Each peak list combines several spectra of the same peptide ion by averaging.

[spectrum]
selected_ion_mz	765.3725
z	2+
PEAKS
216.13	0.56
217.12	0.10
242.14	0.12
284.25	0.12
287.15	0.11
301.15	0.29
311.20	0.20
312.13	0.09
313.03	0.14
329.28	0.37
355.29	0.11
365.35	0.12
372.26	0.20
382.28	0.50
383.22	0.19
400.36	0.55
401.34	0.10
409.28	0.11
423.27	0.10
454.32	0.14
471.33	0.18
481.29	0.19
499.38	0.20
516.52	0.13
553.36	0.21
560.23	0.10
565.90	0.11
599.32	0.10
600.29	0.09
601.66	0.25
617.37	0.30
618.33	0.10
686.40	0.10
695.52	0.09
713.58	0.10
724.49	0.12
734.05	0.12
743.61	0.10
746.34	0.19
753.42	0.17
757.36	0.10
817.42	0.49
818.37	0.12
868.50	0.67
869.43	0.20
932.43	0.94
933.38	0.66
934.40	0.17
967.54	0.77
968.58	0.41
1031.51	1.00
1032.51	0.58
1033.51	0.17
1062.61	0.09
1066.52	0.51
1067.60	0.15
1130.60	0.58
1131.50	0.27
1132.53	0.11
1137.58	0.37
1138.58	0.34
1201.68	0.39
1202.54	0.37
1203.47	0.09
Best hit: SAGLAVVDAEGHM(ox)TR
Confidence: confident
Modifications: oxidation on M13 | Molecular formula: C62H104N20O23S | Monoisotopic mass: 1528.7304 Da | Bond coverage: 11 of 14 | Protein: Glutamine--fructose-6-phosphate aminotransferase [isomerizing] (glmS, P17169) | Taxon: Escherichia coli
Peaks accounted for: {"423.27": "y3", "560.23": "y4", "617.37": "y5", "746.34": "y6", "817.42": "y7", "409.28": "y7(2+)", "932.43": "y8", "1031.51": "y9", "516.52": "y9(2+)", "1130.60": "y10", "565.90": "y10(2+)", "1201.68": "y11", "686.40": "y13(2+)", "216.13": "b3", "329.28": "b4", "400.36": "b5", "499.38": "b6", "599.32": "y5-H2O", "311.20": "b4-H2O", "382.28": "b5-H2O", "481.29": "b6-H2O", "695.52": "b8-H2O", "372.26": "a5", "471.33": "a6", "401.34": "b5 M+1", "618.33": "y5 M+1", "818.37": "y7 M+1", "933.38": "y8 M+1", "1032.51": "y9 M+1", "1131.50": "y10 M+1", "1202.54": "y11 M+1"}

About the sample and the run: Sample from Escherichia coli. Fragmentation = HCD. Fragment tolerance: 0.5 m/z.